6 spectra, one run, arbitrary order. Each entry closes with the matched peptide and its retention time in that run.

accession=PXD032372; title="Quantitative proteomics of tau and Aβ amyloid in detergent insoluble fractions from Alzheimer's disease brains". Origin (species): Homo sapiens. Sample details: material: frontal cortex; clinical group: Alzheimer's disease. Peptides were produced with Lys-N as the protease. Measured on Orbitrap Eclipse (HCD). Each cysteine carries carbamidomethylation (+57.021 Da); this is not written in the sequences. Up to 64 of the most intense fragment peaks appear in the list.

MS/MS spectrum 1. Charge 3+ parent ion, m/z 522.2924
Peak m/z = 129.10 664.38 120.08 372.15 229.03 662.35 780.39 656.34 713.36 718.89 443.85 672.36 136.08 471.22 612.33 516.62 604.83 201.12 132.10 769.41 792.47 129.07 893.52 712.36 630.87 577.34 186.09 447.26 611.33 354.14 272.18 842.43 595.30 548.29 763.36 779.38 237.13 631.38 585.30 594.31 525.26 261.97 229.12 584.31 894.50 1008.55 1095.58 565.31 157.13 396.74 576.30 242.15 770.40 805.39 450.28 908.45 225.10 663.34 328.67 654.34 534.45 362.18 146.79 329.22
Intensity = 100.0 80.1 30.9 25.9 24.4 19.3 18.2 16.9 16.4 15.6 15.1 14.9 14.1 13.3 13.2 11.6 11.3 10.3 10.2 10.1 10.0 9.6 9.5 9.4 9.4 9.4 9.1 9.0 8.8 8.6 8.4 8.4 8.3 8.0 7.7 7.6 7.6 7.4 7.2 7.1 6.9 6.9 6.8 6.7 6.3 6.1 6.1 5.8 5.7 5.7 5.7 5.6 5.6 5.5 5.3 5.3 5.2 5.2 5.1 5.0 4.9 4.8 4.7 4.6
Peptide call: KLDLSDTKSIRAFA [99%]
Labelled peaks: immonium F at 120.08, a(3) at 329.22, y(7)(2+) at 396.74, y(8)(2+) at 447.26, prec-17(3+) at 516.62, y(10)(2+) at 548.29, y(5) at 577.34, y(11)(2+) at 604.83, b(6)-18 at 654.34, y(12)(2+) at 662.35, y(6) at 664.38, b(6) at 672.36, y(13)(2+) at 718.89, y(7) at 792.47, y(8) at 893.52, y(9) at 1008.55, y(10) at 1095.58
Apparently also in the isolation window: KGFGFGQGAGALVHSE (3+), giving y(3) at 372.15, y(4) at 471.22, y(5) at 584.31, y(7) at 712.36, b(8) at 779.38
RT (min): 58.8

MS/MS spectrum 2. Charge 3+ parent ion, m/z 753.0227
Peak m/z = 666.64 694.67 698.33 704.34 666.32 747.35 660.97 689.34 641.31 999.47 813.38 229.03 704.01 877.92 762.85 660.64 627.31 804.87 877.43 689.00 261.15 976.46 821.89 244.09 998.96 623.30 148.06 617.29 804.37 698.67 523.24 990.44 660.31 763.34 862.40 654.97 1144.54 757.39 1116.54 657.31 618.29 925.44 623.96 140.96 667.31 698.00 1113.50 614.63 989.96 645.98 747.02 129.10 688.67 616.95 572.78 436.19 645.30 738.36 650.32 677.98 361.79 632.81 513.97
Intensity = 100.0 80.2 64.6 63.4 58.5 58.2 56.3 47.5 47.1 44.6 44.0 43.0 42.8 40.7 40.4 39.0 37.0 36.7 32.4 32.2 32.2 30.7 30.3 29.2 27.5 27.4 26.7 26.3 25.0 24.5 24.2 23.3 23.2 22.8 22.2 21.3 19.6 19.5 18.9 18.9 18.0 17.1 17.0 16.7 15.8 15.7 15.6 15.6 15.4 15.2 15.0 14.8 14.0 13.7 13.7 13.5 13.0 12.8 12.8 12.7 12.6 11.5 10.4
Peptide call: KNRTQEQCVHNETKNELE [99%]
Labelled peaks: y(1) at 148.06, internal NE at 244.09, y(2) at 261.15, b(8)(2+) at 523.24, b(9)(2+) at 572.78, b(10)(2+) at 641.31, b(11)-18(2+) at 689.34, b(11)(2+) at 698.33, prec-18(3+) at 747.02, prec-17(3+) at 747.35, b(6) at 757.39, b(12)(2+) at 762.85, b(13)-18(2+) at 804.37, b(13)-17(2+) at 804.87, b(13)(2+) at 813.38, y(7) at 862.40, b(14)(2+) at 877.43, b(15)-18(2+) at 925.44, y(8) at 976.46, b(16)-18(2+) at 989.96, b(16)-17(2+) at 990.44, b(16)(2+) at 998.96, y(16)-17(2+) at 999.47, y(9) at 1113.50, b(9) at 1144.54
RT (min): 19.7

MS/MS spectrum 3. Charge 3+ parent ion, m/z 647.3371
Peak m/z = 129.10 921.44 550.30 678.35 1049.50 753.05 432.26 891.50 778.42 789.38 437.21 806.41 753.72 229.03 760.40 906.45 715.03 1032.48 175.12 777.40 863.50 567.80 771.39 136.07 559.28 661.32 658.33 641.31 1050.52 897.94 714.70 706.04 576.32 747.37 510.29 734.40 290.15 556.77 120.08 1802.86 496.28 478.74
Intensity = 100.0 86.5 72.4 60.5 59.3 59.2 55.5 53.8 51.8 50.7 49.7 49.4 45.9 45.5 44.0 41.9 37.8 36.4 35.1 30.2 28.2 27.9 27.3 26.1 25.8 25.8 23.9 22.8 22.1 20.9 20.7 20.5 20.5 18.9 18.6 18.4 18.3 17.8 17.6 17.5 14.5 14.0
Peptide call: KAFRSSTIQDQQLFDR [99%]
Labelled peaks: immonium F at 120.08, y(1) at 175.12, y(2) at 290.15, y(3) at 437.21, b(9)(2+) at 510.29, y(4) at 550.30, b(10)-17(2+) at 559.28, b(10)(2+) at 567.80, y(5)-17 at 661.32, y(5) at 678.35, b(7)-18 at 760.40, b(7) at 778.42, y(6)-17 at 789.38, y(6) at 806.41, b(8) at 891.50, y(15)-17(2+) at 897.94, y(15)(2+) at 906.45, y(7) at 921.44, y(8)-17 at 1032.48, y(8) at 1049.50
RT (min): 45.7

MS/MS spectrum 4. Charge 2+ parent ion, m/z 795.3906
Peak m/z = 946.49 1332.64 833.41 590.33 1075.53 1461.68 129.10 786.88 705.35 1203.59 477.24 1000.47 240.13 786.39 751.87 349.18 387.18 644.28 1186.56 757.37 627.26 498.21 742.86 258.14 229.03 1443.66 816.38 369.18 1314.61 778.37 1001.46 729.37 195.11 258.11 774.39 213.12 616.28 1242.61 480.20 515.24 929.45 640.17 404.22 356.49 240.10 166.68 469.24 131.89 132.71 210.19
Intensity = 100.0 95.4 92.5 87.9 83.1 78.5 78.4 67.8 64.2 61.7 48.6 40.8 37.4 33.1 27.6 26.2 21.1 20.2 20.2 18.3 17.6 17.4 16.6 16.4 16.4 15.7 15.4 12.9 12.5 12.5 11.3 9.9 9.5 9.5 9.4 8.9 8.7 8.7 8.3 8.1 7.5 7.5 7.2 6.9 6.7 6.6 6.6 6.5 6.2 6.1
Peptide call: KEEQELQDIQSRS [99%]
Labelled peaks: b(2)-18 at 240.13, internal EQ at 258.11, b(2) at 258.14, y(3) at 349.18, b(3)-18 at 369.18, b(3) at 387.18, y(4) at 477.24, b(4)-17 at 498.21, b(4) at 515.24, y(5) at 590.33, b(5)-17 at 627.26, b(5) at 644.28, y(6) at 705.35, b(12)(2+) at 742.86, b(6) at 757.37, prec-18(2+) at 786.39, prec-17(2+) at 786.88, y(7)-17 at 816.38, y(7) at 833.41, y(8)-17 at 929.45, y(8) at 946.49, b(8) at 1000.47, y(9) at 1075.53, y(10)-17 at 1186.56, y(10) at 1203.59, y(11)-18 at 1314.61, y(11) at 1332.64, y(12)-18 at 1443.66, y(12) at 1461.68
RT (min): 32.6

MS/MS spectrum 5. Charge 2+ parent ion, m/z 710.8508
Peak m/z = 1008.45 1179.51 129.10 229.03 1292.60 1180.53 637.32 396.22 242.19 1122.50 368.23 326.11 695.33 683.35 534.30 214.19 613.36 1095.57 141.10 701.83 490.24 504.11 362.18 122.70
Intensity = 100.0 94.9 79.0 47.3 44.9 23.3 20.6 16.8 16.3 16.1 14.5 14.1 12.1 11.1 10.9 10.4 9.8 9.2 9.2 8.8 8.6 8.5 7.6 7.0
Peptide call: KLGNPTDRNVCF [99%]
Labelled peaks: a(2) at 214.19, b(2) at 242.19, y(2) at 326.11, b(4)-17 at 396.22, b(9)-17(2+) at 490.24, y(5) at 695.33, y(8) at 1008.45, b(10) at 1095.57, y(9) at 1122.50, y(10) at 1179.51, y(11) at 1292.60
RT (min): 42.8

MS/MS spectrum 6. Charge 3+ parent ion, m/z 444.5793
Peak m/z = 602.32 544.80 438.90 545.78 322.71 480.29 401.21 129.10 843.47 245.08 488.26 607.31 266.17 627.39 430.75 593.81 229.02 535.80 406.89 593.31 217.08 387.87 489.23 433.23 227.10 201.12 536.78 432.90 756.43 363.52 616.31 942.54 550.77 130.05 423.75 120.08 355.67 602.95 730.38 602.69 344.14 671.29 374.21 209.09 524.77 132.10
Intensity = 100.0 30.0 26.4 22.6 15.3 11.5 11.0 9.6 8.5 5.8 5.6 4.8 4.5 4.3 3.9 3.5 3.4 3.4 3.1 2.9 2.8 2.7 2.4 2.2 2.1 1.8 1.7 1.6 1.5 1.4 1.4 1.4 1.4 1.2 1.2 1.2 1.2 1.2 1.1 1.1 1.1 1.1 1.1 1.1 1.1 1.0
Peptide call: KDEVSESRRLL [99%]
Labelled peaks: y(1) at 132.10, internal SE at 217.08, b(2)-17 at 227.10, internal DE at 245.08, y(5)(2+) at 322.71, internal DEV at 344.14, y(7)(2+) at 430.75, prec-17(3+) at 438.90, y(8)(2+) at 480.29, y(9)-18(2+) at 535.80, y(9)(2+) at 544.80, y(10)-18(2+) at 593.31, y(10)-17(2+) at 593.81, y(10)(2+) at 602.32, y(5)-17 at 627.39, b(6)-17 at 671.29, y(6)-17 at 756.43, y(7)-17 at 843.47, y(8)-17 at 942.54
RT (min): 30.3